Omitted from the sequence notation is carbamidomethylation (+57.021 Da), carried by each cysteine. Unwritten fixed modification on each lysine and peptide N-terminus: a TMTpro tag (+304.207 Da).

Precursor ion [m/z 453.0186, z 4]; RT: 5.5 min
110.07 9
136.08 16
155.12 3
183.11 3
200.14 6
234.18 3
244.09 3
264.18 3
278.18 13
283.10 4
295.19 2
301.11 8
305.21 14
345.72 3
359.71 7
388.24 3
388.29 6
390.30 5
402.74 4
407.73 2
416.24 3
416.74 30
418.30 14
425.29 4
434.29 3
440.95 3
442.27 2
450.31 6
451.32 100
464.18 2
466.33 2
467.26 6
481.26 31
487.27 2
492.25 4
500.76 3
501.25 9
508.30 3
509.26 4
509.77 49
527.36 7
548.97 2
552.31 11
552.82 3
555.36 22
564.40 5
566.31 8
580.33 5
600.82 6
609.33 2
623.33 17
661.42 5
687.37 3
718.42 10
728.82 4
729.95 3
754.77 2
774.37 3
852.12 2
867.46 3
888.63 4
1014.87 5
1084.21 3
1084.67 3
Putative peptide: LHYNEGLNIK, 0.99
Mods: only the fixed ones | Calculated mass: 1808.0442 Da | Error: +0.6 ppm | Cleavages seen: 9 of 9 | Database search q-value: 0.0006 | Order not shown by the fragments: none
Ions assigned: immonium H at 110.07 | immonium Y at 136.08 | internal-NE at 244.09 | b2²⁺ at 278.18 | internal-NEG-H2O at 283.10 | internal-NEG at 301.11 | cleaved tag at 305.21 | b3²⁺ at 359.71 | a1 at 390.30 | b4-H2O²⁺ at 407.73 | b4²⁺ at 416.74 | b1 at 418.30 | y1-NH3 at 434.29 | y1 at 451.32 | internal-YNEG at 464.18 | b5²⁺ at 481.26 | b6-H2O²⁺ at 500.76 | b6-NH3²⁺ at 501.25 | b6²⁺ at 509.77 | a2 at 527.36 | b2 at 555.36 | y2 at 564.40 | b7²⁺ at 566.31 | b8²⁺ at 623.33 | y3-NH3 at 661.42 | b3 at 718.42

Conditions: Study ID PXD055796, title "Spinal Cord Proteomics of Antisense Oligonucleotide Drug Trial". Source organism: Homo sapiens. Proteins were cut into peptides with trypsin. Instrument: Orbitrap Astral; fragmentation: HCD.